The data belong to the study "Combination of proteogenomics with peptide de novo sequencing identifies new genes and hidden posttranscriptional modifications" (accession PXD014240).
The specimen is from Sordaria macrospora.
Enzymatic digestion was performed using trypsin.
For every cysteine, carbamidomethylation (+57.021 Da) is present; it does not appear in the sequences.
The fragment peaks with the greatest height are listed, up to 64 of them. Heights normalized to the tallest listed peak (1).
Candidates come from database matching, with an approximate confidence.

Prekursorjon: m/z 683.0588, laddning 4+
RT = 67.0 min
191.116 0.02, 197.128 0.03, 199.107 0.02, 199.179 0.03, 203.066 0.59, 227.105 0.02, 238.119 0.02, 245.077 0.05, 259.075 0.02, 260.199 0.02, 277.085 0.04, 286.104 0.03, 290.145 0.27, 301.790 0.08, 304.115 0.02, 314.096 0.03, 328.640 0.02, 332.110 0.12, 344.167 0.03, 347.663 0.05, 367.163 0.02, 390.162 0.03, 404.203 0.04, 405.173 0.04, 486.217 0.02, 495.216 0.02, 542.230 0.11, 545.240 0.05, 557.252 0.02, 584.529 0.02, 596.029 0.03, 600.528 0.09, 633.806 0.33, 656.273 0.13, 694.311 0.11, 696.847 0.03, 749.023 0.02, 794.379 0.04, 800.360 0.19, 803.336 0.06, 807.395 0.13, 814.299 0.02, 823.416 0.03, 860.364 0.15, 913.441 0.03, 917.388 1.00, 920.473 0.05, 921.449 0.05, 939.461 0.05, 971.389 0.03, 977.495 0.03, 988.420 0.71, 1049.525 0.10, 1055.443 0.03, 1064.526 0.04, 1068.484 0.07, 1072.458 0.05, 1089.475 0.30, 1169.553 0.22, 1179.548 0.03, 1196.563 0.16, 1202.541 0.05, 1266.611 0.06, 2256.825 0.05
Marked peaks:
203.066	b2
245.077	internal DE
259.075	internal EM(ox)-18
277.085	internal EM(ox)
290.145	y2
304.115	a3
314.096	b3-18
328.640	y5^2
332.110	b3
405.173	y3
486.217	internal PGTTE
542.230	y4
545.240	y10^2
557.252	internal PGTTEA
656.273	y5
803.336	y6
860.364	y7
917.388	y8
971.389	y9-17
988.420	y9
1089.475	y10
1202.541	y11
Assignment: SDEPGTTEAHLIEM(ox)LTAGGFNHDDR
Probability: 98%
Mods: oxidation on M14 | Elemental formula: C113H173N33O44S | Matched intensity: 61% | Bond coverage: 12 of 24 | Source protein: Uncharacterized protein (SMACR_03826, A0A8S8ZLJ8) | Location: 184-208 | Neutral mass: 2728.206 Da